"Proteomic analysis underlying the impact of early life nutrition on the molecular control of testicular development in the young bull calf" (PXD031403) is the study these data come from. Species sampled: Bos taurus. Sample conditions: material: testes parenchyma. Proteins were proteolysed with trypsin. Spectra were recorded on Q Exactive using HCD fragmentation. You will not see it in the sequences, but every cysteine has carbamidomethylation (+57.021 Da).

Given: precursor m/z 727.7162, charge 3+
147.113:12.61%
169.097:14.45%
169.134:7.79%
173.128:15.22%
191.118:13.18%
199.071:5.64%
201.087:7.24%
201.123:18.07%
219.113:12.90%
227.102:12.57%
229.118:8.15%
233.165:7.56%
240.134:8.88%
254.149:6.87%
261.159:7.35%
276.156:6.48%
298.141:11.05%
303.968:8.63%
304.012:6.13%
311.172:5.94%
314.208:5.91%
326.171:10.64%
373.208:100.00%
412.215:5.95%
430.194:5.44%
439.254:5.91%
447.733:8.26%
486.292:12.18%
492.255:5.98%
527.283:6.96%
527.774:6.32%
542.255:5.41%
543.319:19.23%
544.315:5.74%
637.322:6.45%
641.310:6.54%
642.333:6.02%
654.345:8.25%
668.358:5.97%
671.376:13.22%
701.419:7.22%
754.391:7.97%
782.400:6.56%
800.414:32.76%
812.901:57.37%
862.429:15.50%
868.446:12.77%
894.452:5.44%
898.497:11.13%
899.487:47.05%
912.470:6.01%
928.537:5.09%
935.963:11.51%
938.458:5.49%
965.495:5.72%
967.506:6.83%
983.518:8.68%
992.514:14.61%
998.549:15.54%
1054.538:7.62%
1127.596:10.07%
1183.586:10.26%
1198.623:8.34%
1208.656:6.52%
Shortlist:
- VSEPVELSAAAEVVEQGLPEK: very strong, 99%
Theoretical neutral mass: 2180.1212 Da
Error: +2.5 ppm
Matched intensity: 59%
Bond coverage: 14 of 20
Source protein: Eukaryotic translation initiation factor 5B (EIF5B, F1N6Y7)
Residues: 463-483
Measured neutral mass: 2180.127 Da
Residues whose order the peaks leave open: V1-E6, S8-A9
Interpreted peaks:
- y1+, 147.113
- y2+, 276.156
- y3+, 373.208
- y4+, 486.292
- y5+, 543.319
- y6+, 671.376
- y7+, 800.414
- y8+, 899.487
- y9+, 998.549
- y10+, 1127.596
- y11+, 1198.623
- b6+, 641.310
- b7+, 754.391
- b9+, 912.470
- b10+, 983.518
- b11+, 1054.538
- b12+, 1183.586
- y6-NH3+, 654.345
- y7-H2O+, 782.400
- b2-H2O+, 169.097
- b3-H2O+, 298.141
- b9-H2O+, 894.452
- b10-H2O+, 965.495
- LS-CO internal, 173.128
- AE internal, 201.087
- LS internal, 201.123
- EP internal, 227.102
- VE internal, 229.118
- EPV internal, 326.171
- PVEL internal, 439.254